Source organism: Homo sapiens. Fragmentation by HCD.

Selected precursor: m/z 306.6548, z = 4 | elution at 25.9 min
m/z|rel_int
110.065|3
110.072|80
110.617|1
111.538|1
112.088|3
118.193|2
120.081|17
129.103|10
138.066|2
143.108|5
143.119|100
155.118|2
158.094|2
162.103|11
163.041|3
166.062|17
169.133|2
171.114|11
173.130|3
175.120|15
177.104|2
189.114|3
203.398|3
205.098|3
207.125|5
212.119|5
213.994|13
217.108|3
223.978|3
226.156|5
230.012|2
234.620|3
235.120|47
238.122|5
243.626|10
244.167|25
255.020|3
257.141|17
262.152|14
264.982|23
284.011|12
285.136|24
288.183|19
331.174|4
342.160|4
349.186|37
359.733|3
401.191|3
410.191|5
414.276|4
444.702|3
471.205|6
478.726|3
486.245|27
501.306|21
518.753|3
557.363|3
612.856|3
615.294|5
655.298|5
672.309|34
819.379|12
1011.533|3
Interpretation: GLPHFGEHSSR
Match probability: 99%
Precursor error: +4.7 ppm | Intensity explained: 68% | Cleavages seen: 9 of 10 | Source protein: DNA-directed DNA/RNA polymerase mu (POLM, Q9NP87) | Location: 201-211 | Organism: Homo sapiens | Observed mass: 1222.590 Da | Residues the ladder does not order: G1-L2
Identified fragments: 110.072 [Imm-H] | 112.088 [Imm-R-NH3] | 120.081 [Imm-F] | 143.119 [a2] | 158.094 [y1-NH3] | 171.114 [b2] | 175.120 [y1] | 177.104 [int(FG-CO)] | 205.098 [int(FG)] | 207.125 [int(PH-CO)] | 234.620 [y4-H2O^2] | 235.120 [int(PH)] | 243.626 [y4^2] | 257.141 [int(HF-CO)] | 262.152 [y2] | 285.136 [int(HF)] | 331.174 [y3-H2O] | 342.160 [int(HFG)] | 349.186 [y3] | 401.191 [y7-H2O^2] | 410.191 [y7^2] | 471.205 [int(HFGE)] | 478.726 [y8^2] | 486.245 [y4] | 615.294 [y5] | 672.309 [y6] | 819.379 [y7]